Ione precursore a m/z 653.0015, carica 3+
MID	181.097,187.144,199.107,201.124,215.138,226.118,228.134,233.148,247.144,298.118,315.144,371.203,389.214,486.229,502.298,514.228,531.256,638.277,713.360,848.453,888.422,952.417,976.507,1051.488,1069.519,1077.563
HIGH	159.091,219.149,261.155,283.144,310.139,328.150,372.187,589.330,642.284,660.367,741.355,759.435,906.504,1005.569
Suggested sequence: FYPTEWQVFVASLQNK 0.99
Precursor error: +2.3 ppm
Bond coverage: 9 of 15
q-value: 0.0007
From protein: Nucleolar protein 16 (Nop16, Q1RP77)
Position in protein: 158-173
Species: Rattus norvegicus
Stretches of unproven order: F1-E5, W6-Q7, N15-K16
Peak assignments:
660.367 y6
283.144 a2
759.435 y7
906.504 y8
589.330 y5
642.284 PTEWQ internal
741.355 PTEWQV internal
261.155 y2
310.139 PTE-H2O internal
328.150 PTE internal
372.187 y3-NH3
159.091 W immonium
219.149 VF-CO internal
1005.569 y9
514.228 PTEW internal
502.298 y4
952.417 b7
371.203 y3-H2O
389.214 y3
315.144 WQ internal
247.144 VF internal
1051.488 b8
228.134 QV internal
181.097 PT-H2O internal
201.124 SL internal
199.107 PT internal
638.277 b5

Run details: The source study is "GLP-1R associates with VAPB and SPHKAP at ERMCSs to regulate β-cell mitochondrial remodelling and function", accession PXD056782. organism=Rattus norvegicus. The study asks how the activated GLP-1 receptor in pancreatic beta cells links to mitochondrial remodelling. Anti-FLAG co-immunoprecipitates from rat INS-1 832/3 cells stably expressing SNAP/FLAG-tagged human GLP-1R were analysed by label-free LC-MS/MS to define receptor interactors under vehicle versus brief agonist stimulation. Proteins were subjected to digestion with trypsin. MS instrument: Q Exactive | fragmentation: HCD.